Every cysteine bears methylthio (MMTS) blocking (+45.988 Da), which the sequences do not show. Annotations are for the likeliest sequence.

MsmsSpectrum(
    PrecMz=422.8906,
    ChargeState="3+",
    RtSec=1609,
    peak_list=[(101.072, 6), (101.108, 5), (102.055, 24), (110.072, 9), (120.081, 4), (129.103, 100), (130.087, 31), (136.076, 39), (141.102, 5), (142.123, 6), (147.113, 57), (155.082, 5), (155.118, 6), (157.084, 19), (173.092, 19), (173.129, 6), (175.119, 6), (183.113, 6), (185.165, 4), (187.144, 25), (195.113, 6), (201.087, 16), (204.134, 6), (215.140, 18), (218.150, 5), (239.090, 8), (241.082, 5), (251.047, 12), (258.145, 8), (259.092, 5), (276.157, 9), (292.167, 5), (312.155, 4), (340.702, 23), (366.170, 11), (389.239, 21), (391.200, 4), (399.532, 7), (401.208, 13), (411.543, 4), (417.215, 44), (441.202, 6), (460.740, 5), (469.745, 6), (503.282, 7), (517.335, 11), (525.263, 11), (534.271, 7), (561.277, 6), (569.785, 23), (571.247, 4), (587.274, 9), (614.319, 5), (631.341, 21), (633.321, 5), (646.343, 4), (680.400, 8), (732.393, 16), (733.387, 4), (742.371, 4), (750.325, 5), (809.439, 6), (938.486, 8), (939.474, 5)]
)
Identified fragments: y1 (147.113), y2 (276.157), y3 (389.239), y4 (517.335), y5 (680.400), y5^2+ (340.702), y6 (809.439), y7 (938.486), y7^2+ (469.745), y8^2+ (534.271), y9^2+ (569.785), b5 (587.274), b6 (750.325), y1-H2O (129.103), y1-NH3 (130.087), y2-H2O (258.145), y7-H2O^2+ (460.740), y8-H2O^2+ (525.263), y9-NH3^2+ (561.277), b2-NH3 (183.113), b3-NH3 (312.155), b4-NH3 (441.202), a1 (101.108), precursor-NH3^3+ (417.215), AE-CO internal (173.092), AE internal (201.087), EE-H2O internal (241.082), EE internal (259.092), YK internal (292.167), immonium E (102.055), immonium Y (136.076)
Best match: KAEEEYKLEK 99%
Modified residues: none
Intensity explained: 66%
Protein: Rho-associated protein kinase 1 (ROCK1, Q13464)
Order taken from the database: none

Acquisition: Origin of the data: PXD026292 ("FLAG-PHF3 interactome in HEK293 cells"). The origin of the sample is Homo sapiens. Recorded for this sample: strain: HEK293T; material: cells (anti-FLAG immunoprecipitate); treatment: empty vector control; time: 48 h after transfection; extract: glycine eluate, trypsin digest. Protease: trypsin. Note that the data were acquired on Q Exactive with HCD fragmentation.